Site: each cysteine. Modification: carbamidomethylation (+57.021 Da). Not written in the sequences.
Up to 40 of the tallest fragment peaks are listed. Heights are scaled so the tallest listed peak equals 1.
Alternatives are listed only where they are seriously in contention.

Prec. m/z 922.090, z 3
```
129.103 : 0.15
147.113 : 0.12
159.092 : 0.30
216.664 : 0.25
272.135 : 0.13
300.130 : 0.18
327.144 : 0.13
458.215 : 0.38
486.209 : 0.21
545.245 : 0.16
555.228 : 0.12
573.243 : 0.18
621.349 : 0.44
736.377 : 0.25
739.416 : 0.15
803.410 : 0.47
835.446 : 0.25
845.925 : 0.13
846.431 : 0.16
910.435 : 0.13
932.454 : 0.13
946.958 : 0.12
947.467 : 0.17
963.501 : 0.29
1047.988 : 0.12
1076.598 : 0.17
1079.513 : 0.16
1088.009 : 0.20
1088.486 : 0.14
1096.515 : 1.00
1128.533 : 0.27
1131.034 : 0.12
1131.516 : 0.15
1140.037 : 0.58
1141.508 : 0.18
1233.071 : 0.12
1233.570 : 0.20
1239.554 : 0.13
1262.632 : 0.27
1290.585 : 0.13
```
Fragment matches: 147.113 [y1 +K], 621.349 [y5], 736.377 [y6 +D], 835.446 [y7 +V], 963.501 [y8 +Q], 1076.598 [y9 +L], 845.925 [y13 2+], 946.958 [y15 2+ +SD], 1047.988 [y17 2+ +SD], 1096.515 [y18 2+ +P], 1140.037 [y19 2+ +S], 1233.071 [y20 2+ +W], 300.130 [b5], 486.209 [b6 +W], 573.243 [b7 +S], 129.103 [y1-H2O], 1088.009 [y18-NH3 2+], 1131.034 [y19-H2O 2+], 1131.516 [y19-NH3 2+], 555.228 [b7-H2O], 272.135 [a5], 458.215 [a6], 545.245 [a7], 159.092 [immonium W], 846.431 [y13 2+ 13C], 947.467 [y15 2+ 13C], 1233.570 [y20 2+ 13C]
First choice: GGAGGWSPSDSDHYQWLQVDFGNRK - 0.99
Modified residues: none | Formula: C122H170N36O39 | Backbone bonds with an ion: 12 of 24 | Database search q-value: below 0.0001 | From protein: Contactin-associated protein-like 2 (CNTNAP2, Q9UHC6) | Location: 69-93 | Organism: Homo sapiens | Measured neutral mass: 2763.248 Da | Order taken from the database: G1-G5, S9-D10, S11-D12, H13-W16, F21-R24

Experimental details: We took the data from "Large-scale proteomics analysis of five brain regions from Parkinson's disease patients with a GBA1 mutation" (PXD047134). The biological source of the sample is Homo sapiens. Experimental condition: material: brain tissue; clinical group: idiopathic Parkinson's disease. Digestion was done with trypsin. Instrument used: Q Exactive HF. Fragmentation used: HCD.